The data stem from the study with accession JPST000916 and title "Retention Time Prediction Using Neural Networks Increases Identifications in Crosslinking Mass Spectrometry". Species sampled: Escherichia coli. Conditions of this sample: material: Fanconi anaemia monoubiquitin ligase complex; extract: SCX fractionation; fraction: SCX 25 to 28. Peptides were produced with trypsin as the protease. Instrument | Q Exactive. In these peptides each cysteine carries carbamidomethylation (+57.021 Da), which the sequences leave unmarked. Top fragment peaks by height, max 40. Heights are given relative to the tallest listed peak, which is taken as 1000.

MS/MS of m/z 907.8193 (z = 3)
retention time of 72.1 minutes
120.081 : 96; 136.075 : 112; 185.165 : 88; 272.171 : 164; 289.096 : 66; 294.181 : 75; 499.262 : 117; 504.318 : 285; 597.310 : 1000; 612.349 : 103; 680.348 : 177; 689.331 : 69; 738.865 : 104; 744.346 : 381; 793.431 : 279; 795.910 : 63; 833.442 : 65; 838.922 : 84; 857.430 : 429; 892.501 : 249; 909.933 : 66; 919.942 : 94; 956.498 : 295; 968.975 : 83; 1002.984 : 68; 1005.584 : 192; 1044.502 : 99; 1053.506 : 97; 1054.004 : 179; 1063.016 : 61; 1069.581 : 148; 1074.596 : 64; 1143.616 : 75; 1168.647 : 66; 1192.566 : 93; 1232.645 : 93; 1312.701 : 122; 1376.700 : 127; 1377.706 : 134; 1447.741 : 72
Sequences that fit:
* GNKGAALTTFISLAGSYLVLM(+15.99)PNNPR, probability 90%
PTMs: oxidation on M21
Elemental formula: C121H197N33O36S
Explained intensity: 72%
Backbone bonds with an ion: 12 of 25
From protein: Ribonuclease E (rne, P21513)
Protein's organism: Escherichia coli
Measured neutral mass: 2720.436 Da
Order not shown by the fragments: G1-A6, T8-I11, S12-L13, G15-S16, P22-N24, P25-R26
Matched peaks:
m/z 120.081: imm. F
m/z 136.075: imm. Y
m/z 272.171: y2
m/z 499.262: b6
m/z 597.310: y5
m/z 612.349: b7
m/z 680.348: y6-CH4SO
m/z 744.346: y6
m/z 793.431: y7-CH4SO
m/z 857.430: y7
m/z 892.501: y8-CH4SO
m/z 956.498: y8
m/z 1005.584: y9-CH4SO
m/z 1069.581: y9
m/z 1074.596: b11
m/z 1143.616: b12-H2O
m/z 1168.647: y10-CH4SO
m/z 1232.645: y10
m/z 1312.701: y12-CH4SO
m/z 1376.700: y12
m/z 1377.706: y12 13C
m/z 1447.741: y13